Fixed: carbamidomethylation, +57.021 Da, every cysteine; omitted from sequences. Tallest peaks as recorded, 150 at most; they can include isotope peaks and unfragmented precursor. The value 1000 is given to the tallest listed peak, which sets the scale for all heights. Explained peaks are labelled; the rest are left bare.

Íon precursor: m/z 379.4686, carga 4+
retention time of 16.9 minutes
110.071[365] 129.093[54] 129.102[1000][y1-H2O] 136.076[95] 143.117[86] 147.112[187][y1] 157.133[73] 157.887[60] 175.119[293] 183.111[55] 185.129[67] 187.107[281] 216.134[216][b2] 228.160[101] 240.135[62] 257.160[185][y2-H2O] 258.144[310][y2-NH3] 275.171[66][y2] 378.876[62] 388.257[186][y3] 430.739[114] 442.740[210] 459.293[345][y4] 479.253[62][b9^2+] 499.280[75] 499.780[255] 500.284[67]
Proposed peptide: SKADQEKLGVALQK [90%]
Mods: none
Formula: C65H115N19O22
Explained intensity: 52%
Backbone bonds with an ion: 6 of 13
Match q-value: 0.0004
Protein match: Elongation factor G (fusA, B8H414)
Protein positions: 417-430
Neutral mass: 1513.845 Da

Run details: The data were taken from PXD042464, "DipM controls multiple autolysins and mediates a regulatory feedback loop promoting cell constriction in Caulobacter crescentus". Sample source (organism): Caulobacter vibrioides. Experimental condition: strain: NA1000 derivative; material: cells; extract: anti-FLAG co-immunoprecipitation after formaldehyde crosslinking. Protease for the digest: trypsin. Fragmentation: HCD; instrument: Q Exactive Plus.